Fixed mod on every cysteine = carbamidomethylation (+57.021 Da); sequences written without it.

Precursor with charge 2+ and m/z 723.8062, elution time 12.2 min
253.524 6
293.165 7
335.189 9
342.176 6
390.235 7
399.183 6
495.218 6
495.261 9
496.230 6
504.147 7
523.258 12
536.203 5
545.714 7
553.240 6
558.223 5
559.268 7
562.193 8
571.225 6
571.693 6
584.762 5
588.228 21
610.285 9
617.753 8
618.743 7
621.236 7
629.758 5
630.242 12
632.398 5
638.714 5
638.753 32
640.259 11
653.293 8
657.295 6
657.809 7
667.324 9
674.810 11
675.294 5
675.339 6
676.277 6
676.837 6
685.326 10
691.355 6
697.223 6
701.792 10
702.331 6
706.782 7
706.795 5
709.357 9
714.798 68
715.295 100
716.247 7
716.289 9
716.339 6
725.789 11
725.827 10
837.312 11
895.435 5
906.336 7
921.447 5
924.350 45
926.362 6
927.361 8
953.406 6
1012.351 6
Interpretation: AVTNHSVY(+79.97)CSTK (0.98)
PTMs: phosphorylation on Y8
Calculated monoisotopic mass: 1445.6010 Da
Precursor mass error: -2.2 ppm
Bonds covered: 7 of 11
Protein: L-xylulose reductase (DCXR, Q7Z4W1)
Measured neutral mass: 1445.598 Da
Order not fixed by the main ion series: A1-V2, N4-H5, S10-K12
Marked peaks: y3 = 335.189, y4 = 495.218, y6 = 837.312, y7 = 924.350, y9^2 = 588.228, y10^2 = 638.753, b5 = 523.258, b6 = 610.285, b7 = 709.357, y7-H2O = 906.336, y10-NH3^2 = 630.242, b7-H2O = 691.355, a5 = 495.261, parent-H3PO4^2 = 674.810, parent-H2O^2 = 714.798, parent-NH3^2 = 715.295

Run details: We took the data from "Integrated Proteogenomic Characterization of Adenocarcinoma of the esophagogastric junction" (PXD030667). The biological source of the sample is Homo sapiens. Proteogenomic study of adenocarcinoma of the esophagogastric junction (AEG), profiling the proteome and phosphoproteome of tumor tissues and paired normal adjacent tissues from 103 untreated patients. Tumor versus normal differences and proteomic subtypes of tumors were examined. The sample was digested using trypsin. Spectra from autoflex.